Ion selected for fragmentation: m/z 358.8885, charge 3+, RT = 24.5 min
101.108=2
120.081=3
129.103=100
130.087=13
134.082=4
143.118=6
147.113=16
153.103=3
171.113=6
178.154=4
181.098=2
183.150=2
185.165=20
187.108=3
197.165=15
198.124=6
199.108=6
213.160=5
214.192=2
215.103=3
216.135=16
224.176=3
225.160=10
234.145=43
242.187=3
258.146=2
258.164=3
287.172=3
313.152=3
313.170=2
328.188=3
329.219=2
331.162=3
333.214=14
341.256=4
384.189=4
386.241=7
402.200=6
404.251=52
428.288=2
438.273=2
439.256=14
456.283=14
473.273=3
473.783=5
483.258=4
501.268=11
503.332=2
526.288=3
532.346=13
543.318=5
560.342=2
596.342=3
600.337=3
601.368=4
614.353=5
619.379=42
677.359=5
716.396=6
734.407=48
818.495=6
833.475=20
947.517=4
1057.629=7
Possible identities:
* KLVDSKAVSK [99%]
Mods: none
Matched intensity: 83%
Cleavages seen: 9 of 9
Order not fixed by the main ion series: none
Peak annotations: 101.108 (a1), 129.103 (y1-18), 130.087 (y1-17), 143.118 (AV-28 internal), 147.113 (y1), 171.113 (AV internal), 185.165 (LV-28 internal), 187.108 (VS internal), 213.160 (LV internal), 214.192 (a2), 215.103 (VD internal), 216.135 (y2-18), 224.176 (b2-18), 225.160 (b2-17), 234.145 (y2), 242.187 (b2), 258.146 (AVS internal), 258.164 (y5-17^2), 287.172 (SKA internal), 313.152 (DSK-18 internal), 328.188 (LVD internal), 331.162 (DSK internal), 333.214 (y3), 341.256 (b3), 386.241 (y4-18), 402.200 (DSKA internal), 404.251 (y4), 428.288 (a4), 438.273 (b4-18), 439.256 (b4-17), 456.283 (b4), 473.783 (y9^2), 526.288 (b5-17), 532.346 (y5), 543.318 (b5), 601.368 (y6-18), 619.379 (y6), 716.396 (y7-18), 734.407 (y7), 833.475 (y8)

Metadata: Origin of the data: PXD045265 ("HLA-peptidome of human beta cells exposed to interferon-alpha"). The sample was prepared from Homo sapiens. Conditions of this sample: strain: ECN90 beta-cell line; material: pancreatic beta cells; treatment: interferon-alpha; fraction: odd HPLC fractions pool. The spectra come from peptides that were not subjected to protease digestion. Recorded on Q Exactive HF.